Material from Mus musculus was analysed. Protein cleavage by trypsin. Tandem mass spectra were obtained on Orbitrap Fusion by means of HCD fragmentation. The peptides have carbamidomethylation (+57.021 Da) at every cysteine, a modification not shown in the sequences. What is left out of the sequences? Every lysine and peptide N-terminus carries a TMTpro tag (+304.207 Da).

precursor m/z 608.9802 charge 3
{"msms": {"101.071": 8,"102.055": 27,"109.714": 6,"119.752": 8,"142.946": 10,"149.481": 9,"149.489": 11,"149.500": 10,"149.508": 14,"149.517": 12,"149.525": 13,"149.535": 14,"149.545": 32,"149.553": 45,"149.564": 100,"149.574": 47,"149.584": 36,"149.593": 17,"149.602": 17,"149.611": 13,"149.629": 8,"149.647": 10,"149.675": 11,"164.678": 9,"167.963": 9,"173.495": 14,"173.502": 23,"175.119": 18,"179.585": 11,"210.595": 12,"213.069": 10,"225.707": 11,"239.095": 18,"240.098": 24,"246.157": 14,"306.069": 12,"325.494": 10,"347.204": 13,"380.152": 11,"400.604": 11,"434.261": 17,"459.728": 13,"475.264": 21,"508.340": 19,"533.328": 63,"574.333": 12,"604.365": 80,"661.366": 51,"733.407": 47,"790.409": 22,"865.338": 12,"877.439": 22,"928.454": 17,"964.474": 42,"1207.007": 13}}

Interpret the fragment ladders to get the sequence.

The precursor's neutral mass is 1823.919 Da, given m/z 608.9802 and charge 3+.

y series, C-terminal end first, starting from the mass of water plus a proton (19.018):
y1 175.119: +156.101 = R
y2 246.157: +71.038 = A
y3 347.204: +101.047 = T
y4 475.264: +128.060 = Q
y5 574.333: +99.069 = V
y6 661.366: +87.033 = S
y7 790.409: +129.043 = E
y8 877.439: +87.030 = S
y9 964.474: +87.035 = S
Taking the last y ion from MH+ leaves 860.45 = an unassigned stretch

Starting from a proton (1.007), the b series reads from the N-terminus:
b1 434.261: +433.254 = E with the terminal +304.21
b2 533.328: +99.067 = V
b3 604.365: +71.037 = A
b4 733.407: +129.042 = E

Given the precursor mass, the b ion at 733.407 and the y ion at 964.474 break bonds that are 128.05 apart: Q

The sequence assigned to this spectrum is EVAEQSSESVQTAR, and its computed mass is 1823.919 Da.

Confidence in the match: secure, 99%
Explained peaks: 101.071 -> Q immonium | 102.055 -> E immonium | 175.119 -> y1 | 246.157 -> y2 | 347.204 -> y3 | 434.261 -> b1 | 475.264 -> y4 | 533.328 -> b2 | 574.333 -> y5 | 604.365 -> b3 | 661.366 -> y6 | 733.407 -> b4 | 790.409 -> y7 | 877.439 -> y8 | 964.474 -> y9